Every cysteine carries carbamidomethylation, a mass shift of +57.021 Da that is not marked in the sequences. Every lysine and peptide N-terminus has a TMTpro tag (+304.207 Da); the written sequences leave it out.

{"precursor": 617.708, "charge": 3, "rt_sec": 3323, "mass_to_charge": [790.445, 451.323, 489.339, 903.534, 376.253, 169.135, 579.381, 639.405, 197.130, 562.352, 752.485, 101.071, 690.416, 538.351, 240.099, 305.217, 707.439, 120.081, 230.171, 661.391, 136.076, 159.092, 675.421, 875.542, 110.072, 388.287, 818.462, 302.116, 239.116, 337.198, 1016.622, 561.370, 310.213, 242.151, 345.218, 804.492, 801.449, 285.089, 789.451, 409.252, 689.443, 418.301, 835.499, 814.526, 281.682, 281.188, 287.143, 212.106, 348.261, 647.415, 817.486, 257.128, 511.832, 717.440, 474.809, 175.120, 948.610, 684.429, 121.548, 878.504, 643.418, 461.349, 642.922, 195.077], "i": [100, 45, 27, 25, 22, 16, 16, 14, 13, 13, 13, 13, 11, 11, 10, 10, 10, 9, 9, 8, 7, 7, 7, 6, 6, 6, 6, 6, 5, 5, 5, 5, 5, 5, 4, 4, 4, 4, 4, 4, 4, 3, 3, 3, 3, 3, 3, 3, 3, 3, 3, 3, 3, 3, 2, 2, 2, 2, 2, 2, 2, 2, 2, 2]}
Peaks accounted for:
101.07: Imm-Q
159.09: Imm-W
242.15: int(LQ)
257.13: int(QQ)
281.68: y2-NH3++
302.12: int(WD)
305.22: tag ion
348.26: a1
376.25: b1
451.32: y1
461.35: a2
489.34: b2
561.37: y2-H2O
562.35: y2-NH3
579.38: y2
675.42: b3
690.42: y3-NH3
707.44: y3
790.45: b4
817.49: y4-H2O
835.50: y4
903.53: b5
1016.62: b6
Match: AIWDLLQQQK
Confidence: 0.99
Modified residues: only the fixed ones | Chemical formula: C73[13C]14H141N17[15N]4O22 | Calculated mass: 1850.0911 Da | Intensity explained: 61% | Observed mass: 1850.102 Da | Order not fixed by the main ion series: none

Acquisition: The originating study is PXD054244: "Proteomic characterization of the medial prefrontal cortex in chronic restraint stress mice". The sample derives from Mus musculus. Experimental condition: material: medial prefrontal cortex. The proteins underwent trypsin digestion. Mass spectrometer: Orbitrap Fusion Lumos.